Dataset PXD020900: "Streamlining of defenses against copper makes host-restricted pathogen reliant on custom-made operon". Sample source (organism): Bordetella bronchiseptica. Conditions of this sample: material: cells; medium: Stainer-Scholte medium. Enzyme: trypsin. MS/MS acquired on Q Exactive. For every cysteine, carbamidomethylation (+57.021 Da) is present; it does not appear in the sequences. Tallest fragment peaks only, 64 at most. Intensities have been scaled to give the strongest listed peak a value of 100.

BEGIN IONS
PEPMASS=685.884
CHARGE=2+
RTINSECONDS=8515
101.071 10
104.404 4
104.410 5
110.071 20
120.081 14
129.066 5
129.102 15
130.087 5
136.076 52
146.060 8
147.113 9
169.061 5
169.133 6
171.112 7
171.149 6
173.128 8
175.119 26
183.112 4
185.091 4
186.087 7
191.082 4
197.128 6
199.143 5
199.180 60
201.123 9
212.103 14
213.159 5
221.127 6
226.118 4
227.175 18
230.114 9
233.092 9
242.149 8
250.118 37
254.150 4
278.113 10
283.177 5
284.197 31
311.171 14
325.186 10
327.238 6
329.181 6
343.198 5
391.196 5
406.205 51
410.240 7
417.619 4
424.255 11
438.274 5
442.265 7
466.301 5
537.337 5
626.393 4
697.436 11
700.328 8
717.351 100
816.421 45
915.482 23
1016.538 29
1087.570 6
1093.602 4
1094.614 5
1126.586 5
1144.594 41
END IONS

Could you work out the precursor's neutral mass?
Mass (neutral) 1369.753 Da, computed as (m/z − 1.00728) × 2.

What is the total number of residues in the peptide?
A total of 14 residues.

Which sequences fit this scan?
LLGATVVPVDSGSR 0.99

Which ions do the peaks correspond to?
717.351 -> y7, 199.180 -> a2, 406.205 -> y4, 816.421 -> y8, 1144.594 -> y12, 284.197 -> b3, 1016.538 -> y10, 175.119 -> y1, 915.482 -> y9, 227.175 -> b2, 212.103 -> int GAT-H2O, 101.071 -> int GA-CO, 230.114 -> int GAT, 201.123 -> int TV, 173.128 -> int TV-CO, 242.149 -> int LGA, 700.328 -> y7-NH3, 171.112 -> int LG, 197.128 -> int VP, 329.181 -> int GATV, 171.149 -> int VV-CO, 1087.570 -> y11, 169.133 -> int VP-CO, 537.337 -> b6-H2O, 199.143 -> int VV, 438.274 -> b5-H2O, 129.066 -> int GA, 343.198 -> int LGAT, 1126.586 -> y12-H2O, 183.112 -> int TV-H2O

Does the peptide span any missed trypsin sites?
No.

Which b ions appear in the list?
b2 and b3.

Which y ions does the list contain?
y1, y4, y7, y8, y9, y10, y11 and y12.